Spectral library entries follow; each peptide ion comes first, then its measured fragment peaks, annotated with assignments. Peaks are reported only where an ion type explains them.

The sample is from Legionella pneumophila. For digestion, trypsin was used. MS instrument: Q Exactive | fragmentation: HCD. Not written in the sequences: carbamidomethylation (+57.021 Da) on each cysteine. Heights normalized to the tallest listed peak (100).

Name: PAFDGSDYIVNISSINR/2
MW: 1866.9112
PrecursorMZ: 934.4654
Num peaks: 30
120.08 35 imm(F)
136.08 14 imm(Y)
141.10 44 a2
169.10 93 b2
175.12 15 y1
185.16 8 int IV-CO
201.12 11 int IS
213.16 11 int IV
263.10 8 int FD
289.16 13 y2
316.17 25 b3
431.19 56 b4
489.28 18 y4
557.24 9 b6-H2O
576.31 65 y5
672.26 10 b7-H2O
689.39 24 y6
690.27 31 b7
803.44 84 y7
853.34 18 b8
902.51 100 y8
966.42 12 b9
1015.59 50 y9
1065.49 9 b10
1178.65 45 y10
1293.68 26 y11
1380.71 17 y12
1437.73 43 y13
1552.76 30 y14
1699.83 16 y15
Chance of being right: 0.99